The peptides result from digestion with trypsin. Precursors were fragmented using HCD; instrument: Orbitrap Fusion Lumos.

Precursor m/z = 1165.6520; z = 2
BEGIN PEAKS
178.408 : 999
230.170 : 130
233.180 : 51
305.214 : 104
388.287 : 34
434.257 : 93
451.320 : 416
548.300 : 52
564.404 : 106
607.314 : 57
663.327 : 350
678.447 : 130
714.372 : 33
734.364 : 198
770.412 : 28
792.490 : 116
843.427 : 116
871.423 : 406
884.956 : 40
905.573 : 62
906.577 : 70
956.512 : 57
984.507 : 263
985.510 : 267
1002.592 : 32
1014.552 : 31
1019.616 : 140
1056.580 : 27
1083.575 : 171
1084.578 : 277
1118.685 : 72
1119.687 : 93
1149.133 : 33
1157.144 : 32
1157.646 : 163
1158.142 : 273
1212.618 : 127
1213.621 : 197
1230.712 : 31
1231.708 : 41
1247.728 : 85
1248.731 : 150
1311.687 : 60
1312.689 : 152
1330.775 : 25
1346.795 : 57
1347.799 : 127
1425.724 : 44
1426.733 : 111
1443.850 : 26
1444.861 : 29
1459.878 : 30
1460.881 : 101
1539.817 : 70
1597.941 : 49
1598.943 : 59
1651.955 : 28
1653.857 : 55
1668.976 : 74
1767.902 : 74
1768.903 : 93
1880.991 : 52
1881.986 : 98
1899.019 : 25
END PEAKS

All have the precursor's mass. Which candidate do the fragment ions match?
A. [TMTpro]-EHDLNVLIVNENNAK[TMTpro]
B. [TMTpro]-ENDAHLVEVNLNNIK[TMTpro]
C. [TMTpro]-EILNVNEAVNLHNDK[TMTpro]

B - [TMTpro]-ENDAHLVEVNLNNIK[TMTpro]. The b and y ions that match come to 2 for A, 20 for B and 2 for C.

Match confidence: 99%
What each peak is: 305.21 tag ion | 434.26 b1 | 451.32 y1 | 548.30 b2 | 564.40 y2 | 663.33 b3 | 678.45 y3 | 734.36 b4 | 792.49 y4 | 843.43 a5 | 871.42 b5 | 905.57 y5 | 906.58 y5 13C | 956.51 a6 | 984.51 b6 | 985.51 b6 13C | 1002.59 y6-NH3 | 1019.62 y6 | 1083.58 b7 | 1118.69 y7 | 1119.69 y7 13C | 1157.14 parent-NH3^2 | 1212.62 b8 | 1230.71 y8-NH3 | 1231.71 y8-NH3 13C | 1247.73 y8 | 1311.69 b9 | 1346.80 y9 | 1425.72 b10 | 1459.88 y10